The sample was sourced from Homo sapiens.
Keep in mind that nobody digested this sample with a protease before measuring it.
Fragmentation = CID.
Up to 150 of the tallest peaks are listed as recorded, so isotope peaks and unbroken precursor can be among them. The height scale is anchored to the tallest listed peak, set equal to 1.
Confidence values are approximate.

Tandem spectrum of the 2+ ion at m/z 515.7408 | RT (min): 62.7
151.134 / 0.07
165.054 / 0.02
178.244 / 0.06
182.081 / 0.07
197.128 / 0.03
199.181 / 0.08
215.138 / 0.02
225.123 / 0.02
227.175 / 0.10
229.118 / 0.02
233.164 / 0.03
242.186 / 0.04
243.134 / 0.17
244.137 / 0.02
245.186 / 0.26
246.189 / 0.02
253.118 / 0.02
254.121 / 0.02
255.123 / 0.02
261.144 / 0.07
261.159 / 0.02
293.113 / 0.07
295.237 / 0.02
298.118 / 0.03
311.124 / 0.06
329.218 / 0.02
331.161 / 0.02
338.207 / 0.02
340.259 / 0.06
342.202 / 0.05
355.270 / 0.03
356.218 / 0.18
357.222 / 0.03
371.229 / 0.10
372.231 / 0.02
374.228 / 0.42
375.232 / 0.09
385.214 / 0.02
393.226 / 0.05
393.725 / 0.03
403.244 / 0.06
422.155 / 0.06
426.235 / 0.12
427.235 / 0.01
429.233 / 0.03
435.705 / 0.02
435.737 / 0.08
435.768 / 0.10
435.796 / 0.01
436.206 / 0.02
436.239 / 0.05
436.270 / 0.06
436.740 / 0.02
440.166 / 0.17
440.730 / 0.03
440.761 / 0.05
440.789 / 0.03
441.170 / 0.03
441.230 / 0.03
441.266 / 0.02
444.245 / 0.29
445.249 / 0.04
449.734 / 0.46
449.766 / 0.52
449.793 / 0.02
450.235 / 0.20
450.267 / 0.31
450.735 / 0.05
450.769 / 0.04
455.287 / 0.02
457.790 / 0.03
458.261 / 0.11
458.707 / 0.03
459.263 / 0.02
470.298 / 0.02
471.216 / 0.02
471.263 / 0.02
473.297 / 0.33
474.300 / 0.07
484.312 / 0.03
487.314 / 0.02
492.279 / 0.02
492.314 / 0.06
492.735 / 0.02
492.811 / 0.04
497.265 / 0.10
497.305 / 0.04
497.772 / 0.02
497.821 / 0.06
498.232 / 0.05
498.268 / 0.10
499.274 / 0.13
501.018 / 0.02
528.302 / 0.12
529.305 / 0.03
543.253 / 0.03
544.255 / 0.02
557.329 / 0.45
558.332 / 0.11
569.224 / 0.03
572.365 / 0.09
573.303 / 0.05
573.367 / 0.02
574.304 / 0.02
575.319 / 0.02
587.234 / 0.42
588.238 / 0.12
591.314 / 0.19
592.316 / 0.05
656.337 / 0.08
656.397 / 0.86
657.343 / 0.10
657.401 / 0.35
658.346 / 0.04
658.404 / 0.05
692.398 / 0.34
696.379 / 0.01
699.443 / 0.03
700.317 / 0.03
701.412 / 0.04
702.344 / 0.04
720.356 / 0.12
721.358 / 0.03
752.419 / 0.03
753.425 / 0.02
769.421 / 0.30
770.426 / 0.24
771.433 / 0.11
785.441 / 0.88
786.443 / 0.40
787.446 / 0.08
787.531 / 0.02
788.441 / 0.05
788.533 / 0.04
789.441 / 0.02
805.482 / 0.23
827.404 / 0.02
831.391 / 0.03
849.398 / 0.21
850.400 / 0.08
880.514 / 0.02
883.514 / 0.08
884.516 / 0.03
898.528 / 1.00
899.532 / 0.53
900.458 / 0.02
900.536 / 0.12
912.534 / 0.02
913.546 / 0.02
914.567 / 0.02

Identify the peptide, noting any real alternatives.
TGATIFEEY (confident)

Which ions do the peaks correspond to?
182.081 y1; 311.124 y2; 440.166 y3; 587.234 y4; 700.317 y5; 331.161 b4; 444.245 b5; 591.314 b6; 720.356 b7; 849.398 b8; 293.113 y2-H2O; 422.155 y3-H2O; 569.224 y4-H2O; 426.235 b5-H2O; 573.303 b6-H2O; 702.344 b7-H2O; 831.391 b8-H2O; 427.235 b5-H2O 13C; 445.249 b5 13C; 574.304 b6-H2O 13C; 588.238 y4 13C; 592.316 b6 13C; 721.358 b7 13C; 850.400 b8 13C
Likely also present: KISEVVELL/2 at m/z 515.31, with 242.186 b2; 245.186 y2; 329.218 b3; 374.228 y3; 458.261 b4; 473.297 y4; 557.329 b5; 572.365 y5; 656.397 b6; 701.412 y6; 785.441 b7; 788.441 y7; 898.528 b8